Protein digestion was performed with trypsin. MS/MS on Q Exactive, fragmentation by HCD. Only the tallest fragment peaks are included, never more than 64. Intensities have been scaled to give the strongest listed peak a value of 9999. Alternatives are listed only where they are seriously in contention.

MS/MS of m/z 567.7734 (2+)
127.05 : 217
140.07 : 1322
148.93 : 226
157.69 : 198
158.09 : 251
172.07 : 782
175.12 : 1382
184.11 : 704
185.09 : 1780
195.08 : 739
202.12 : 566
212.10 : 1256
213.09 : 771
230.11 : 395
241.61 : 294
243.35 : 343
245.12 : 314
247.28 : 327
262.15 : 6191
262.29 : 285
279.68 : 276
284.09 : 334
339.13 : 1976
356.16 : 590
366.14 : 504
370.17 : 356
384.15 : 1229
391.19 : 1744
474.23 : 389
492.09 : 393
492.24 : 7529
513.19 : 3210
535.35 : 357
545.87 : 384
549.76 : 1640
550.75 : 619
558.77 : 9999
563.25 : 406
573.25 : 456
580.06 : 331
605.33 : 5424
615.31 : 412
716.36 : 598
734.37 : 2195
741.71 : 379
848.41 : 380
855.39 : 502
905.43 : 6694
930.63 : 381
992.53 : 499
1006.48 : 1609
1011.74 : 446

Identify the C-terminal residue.
The residue is arginine (R).

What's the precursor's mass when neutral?
1133.532 Da, calculated as (m/z − 1.00728) × 2.

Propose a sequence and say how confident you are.
QTGNELTESR
Est. probability: 99%

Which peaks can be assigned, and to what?
y1 175.12 | y2 262.15 | y3 391.19 | y4 492.24 | y5 605.33 | y6 734.37 | y7 848.41 | y8 905.43 | y9 1006.48 | b2 230.11 | y1-NH3 158.09 | y2-NH3 245.12 | y4-H2O 474.23 | y6-H2O 716.36 | b2-H2O 212.10 | b2-NH3 213.09 | b4-NH3 384.15 | b5-NH3 513.19 | b8-H2O 855.39 | a2 202.12 | p-H2O^2 558.77 | internal GN 172.07

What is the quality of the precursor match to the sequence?
m/z (calc) = 567.7729; error = +0.9 ppm.

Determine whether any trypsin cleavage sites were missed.
None present.